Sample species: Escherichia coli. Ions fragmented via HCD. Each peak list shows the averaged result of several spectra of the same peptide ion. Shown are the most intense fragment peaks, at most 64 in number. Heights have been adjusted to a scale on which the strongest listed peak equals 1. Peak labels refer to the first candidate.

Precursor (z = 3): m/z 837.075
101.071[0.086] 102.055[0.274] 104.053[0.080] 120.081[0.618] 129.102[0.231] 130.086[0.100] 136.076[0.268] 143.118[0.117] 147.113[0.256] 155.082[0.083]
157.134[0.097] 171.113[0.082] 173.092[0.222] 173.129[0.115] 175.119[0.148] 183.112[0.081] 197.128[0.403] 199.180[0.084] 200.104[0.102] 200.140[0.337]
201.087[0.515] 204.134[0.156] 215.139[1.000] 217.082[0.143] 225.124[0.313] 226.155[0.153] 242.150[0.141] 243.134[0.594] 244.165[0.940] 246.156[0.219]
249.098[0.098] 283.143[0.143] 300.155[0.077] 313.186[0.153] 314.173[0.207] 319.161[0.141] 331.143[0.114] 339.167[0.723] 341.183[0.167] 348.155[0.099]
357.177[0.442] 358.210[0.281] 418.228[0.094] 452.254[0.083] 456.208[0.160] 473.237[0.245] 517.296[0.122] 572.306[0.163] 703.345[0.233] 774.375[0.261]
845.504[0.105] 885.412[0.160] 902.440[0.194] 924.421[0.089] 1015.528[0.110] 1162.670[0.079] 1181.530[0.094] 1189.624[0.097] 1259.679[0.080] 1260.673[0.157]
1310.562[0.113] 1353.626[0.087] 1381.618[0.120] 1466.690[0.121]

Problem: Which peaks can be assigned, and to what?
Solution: 147.113 y1+ +K, 244.165 y2+ +P, 358.210 y3+ +N, 473.237 y4+ +D, 572.306 y5+ +V, 703.345 y6+ +M, 774.375 y7+ +A, 902.440 y8+ +Q, 1015.528 y9+ +I, 243.134 b2+ +EL, 357.177 b3+ +N, 1181.530 b11+, 1310.562 b12+ +E, 1381.618 b13+ +A, 129.102 y1-H2O+, 130.086 y1-NH3+, 226.155 y2-H2O+, 341.183 y3-NH3+, 456.208 y4-NH3+, 885.412 y8-NH3+, 225.124 b2-H2O+, 339.167 b3-H2O+, 452.254 b4-H2O+, 102.055 a1+, 215.139 a2+, 1353.626 a13+, 173.092 EA-CO internal, 200.104 QA internal, 201.087 EA internal, 242.150 IQ internal, 300.155 LAD internal, 313.186 IQA internal, 314.173 EAL internal, 331.143 QAM internal, 101.071 imm(Q), 104.053 imm(M)

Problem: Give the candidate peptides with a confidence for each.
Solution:
#1 ELNLADSSLSEEALIQAMVDNPK plus a sodium ion in place of a proton (+21.982 Da), site not determined, 99%